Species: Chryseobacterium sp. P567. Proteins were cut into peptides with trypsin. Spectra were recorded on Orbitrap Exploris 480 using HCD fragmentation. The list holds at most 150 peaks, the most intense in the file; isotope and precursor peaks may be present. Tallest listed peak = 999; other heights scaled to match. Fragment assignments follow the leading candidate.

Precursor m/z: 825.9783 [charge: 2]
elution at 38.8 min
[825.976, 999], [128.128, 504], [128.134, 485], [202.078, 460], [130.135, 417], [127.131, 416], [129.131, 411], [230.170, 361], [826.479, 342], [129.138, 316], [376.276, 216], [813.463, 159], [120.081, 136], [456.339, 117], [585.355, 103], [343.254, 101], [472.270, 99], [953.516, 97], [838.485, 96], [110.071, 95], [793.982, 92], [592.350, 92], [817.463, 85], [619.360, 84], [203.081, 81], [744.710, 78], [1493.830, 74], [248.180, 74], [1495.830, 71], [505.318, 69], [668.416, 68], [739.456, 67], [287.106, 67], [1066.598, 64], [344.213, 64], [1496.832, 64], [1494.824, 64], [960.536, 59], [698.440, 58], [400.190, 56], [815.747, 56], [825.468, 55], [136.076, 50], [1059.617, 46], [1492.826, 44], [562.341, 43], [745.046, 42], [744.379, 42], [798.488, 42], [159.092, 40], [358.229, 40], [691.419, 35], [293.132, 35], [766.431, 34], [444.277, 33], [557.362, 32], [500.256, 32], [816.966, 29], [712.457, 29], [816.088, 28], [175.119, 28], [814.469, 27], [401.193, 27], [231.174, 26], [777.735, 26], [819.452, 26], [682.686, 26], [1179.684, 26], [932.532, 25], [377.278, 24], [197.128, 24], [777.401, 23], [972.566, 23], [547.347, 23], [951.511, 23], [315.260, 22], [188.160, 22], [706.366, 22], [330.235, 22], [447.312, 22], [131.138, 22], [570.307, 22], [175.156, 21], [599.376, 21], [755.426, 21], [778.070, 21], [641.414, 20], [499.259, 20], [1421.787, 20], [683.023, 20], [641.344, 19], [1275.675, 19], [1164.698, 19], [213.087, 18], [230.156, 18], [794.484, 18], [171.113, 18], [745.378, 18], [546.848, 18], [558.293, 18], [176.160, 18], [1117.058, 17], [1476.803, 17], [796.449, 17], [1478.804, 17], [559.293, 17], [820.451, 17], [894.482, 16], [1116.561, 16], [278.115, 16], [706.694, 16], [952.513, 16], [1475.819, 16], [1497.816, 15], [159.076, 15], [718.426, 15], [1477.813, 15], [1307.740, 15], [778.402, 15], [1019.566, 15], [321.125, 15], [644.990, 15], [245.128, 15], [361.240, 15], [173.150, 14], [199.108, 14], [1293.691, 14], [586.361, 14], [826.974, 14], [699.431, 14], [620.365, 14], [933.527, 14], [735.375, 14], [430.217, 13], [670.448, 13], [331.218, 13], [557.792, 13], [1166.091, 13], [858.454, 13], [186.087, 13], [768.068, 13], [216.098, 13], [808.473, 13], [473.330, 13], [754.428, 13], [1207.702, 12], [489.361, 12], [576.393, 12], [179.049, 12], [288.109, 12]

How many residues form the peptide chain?
It contains 10 residues.

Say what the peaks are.
376.28 y1, 505.32 y2, 592.35 y3, 691.42 y4, 838.49 y5, 953.52 y6, 1066.60 y7, 1179.68 y8, 1307.74 y9, 344.21 b1, 472.27 b2, 585.36 b3, 698.44 b4, 813.46 b5, 960.54 b6, 1275.68 b9, 444.28 a2, 557.36 a3, 670.45 a4, 816.97 precursor-18^2, 817.46 precursor-17^2, 825.98 precursor^2, 120.08 immonium F, 230.17 whole tag, 127.13 tag reporter, 128.13 tag reporter, 128.13 tag reporter, 129.13 tag reporter, 129.14 tag reporter, 130.14 tag reporter, 131.14 tag reporter, 231.17 whole tag+i, 377.28 y1+i, 586.36 b3+i, 814.47 b5+i, 826.48 precursor^2+i, 826.97 precursor^2+2i

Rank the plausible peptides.
(+229.16)-NQLIDFVSEK(+229.16)
Reliability: almost certain, 99%

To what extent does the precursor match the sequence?
From the calculated m/z, 825.9770, an error of +1.6 ppm follows.

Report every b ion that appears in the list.
b1, b2, b3, b4, b5, b6 and b9.

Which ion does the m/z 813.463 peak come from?
m/z 813.463 is assigned as b5, that is, the first 5 residues (NQLID), charge 1+.